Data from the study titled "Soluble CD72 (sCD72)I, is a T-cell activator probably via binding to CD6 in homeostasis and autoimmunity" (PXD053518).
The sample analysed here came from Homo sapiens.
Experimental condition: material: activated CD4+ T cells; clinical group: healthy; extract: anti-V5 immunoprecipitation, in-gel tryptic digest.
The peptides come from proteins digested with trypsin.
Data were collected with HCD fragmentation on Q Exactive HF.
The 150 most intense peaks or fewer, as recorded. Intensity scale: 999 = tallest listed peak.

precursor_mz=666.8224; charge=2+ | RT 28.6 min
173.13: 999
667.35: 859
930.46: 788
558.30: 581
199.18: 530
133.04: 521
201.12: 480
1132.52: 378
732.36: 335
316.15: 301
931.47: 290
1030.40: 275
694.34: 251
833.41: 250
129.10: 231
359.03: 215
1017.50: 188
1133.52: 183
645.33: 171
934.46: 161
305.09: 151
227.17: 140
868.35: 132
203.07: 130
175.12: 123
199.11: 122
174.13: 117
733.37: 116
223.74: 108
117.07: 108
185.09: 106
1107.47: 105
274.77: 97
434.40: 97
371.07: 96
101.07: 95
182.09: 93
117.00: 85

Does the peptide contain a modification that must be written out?
No, nothing to report.

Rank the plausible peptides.
  SLDSPTSSPGAGTR (99%)

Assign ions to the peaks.
- 173.13: a2
- 174.13: a2 isotope
- 175.12: y1
- 185.09: int. SP
- 199.11: int. PT
- 201.12: b2
- 203.07: int. DS
- 316.15: b3
- 558.30: y6
- 645.33: y7
- 732.36: y8
- 733.37: y8 isotope
- 833.41: y9
- 930.46: y10
- 931.47: y10 isotope
- 1017.50: y11
- 1132.52: y12
- 1133.52: y12 isotope

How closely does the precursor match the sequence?
The calculated value is m/z 666.8231, and the resulting error is -1.1 ppm.

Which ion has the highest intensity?
The ion a2 gives the peak at m/z 173.13; it corresponds to the first 2 residues (SL), charge 1+, minus CO.

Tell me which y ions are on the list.
y1, y6, y7, y8, y9, y10, y11 and y12.

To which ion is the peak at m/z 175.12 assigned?
You are looking at y1 at m/z 175.12, which corresponds to the last residue (R), charge 1+.